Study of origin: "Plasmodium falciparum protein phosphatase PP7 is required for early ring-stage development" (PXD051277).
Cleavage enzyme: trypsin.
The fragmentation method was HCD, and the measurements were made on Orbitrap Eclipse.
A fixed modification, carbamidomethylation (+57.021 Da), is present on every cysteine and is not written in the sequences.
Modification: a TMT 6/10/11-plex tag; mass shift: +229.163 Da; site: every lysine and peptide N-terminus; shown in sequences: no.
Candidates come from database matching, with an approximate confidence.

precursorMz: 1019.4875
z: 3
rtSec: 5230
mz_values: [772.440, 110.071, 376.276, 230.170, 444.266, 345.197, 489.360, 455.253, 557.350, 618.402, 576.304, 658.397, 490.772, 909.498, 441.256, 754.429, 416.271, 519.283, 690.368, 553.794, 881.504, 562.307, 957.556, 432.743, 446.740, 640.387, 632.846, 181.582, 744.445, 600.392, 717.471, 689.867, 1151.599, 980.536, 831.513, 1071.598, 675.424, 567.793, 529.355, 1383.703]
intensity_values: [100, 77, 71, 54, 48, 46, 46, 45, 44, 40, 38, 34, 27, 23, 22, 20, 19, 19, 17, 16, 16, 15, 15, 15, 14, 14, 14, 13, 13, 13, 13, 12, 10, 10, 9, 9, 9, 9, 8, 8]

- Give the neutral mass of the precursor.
  Using (m/z − 1.00728) × 3, the mass is 3055.441 Da.

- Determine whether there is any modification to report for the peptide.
  Yes, it carries phosphorylation on S14 and phosphorylation on S18.

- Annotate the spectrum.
  y1 +K 376.276
y2 +I 489.360
y3 +E 618.402
y4 +V 717.471
y5 +N 831.513
b1 +D 345.197
b2 +V 444.266
b3 +I 557.350
b4 +T 658.397
b5 +N 772.440
b6 +H 909.498
b6++ 455.253
b7 +A 980.536
b7++ 490.772
b8++ +G 519.283
b9 +N 1151.599
b9++ 576.304
b10++ +I 632.846
b11++ +N 689.867
y3-H2O 600.392
y7-H3PO4 957.556
y8-H3PO4 1071.598
b4-H2O 640.387
b5-H2O 754.429
b6-NH3++ 446.740
b9-NH3++ 567.793
a2 416.271
a3 529.355
a5 744.445
a6 881.504
immonium H 110.071
cleaved tag 230.170
b11++ iso1 690.368

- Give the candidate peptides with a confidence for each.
  DVITNHAGNINVNS(+79.97)ENGS(+79.97)NVEIK - 99%

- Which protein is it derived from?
  RNA-binding protein, putative (PF3D7_1110400, Q8IIQ7), residues 25 to 47.

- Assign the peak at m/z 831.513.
  m/z 831.513: y5, the last 5 residues (NVEIK), charge 1+.

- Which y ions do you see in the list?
  y1, y2, y3, y4 and y5.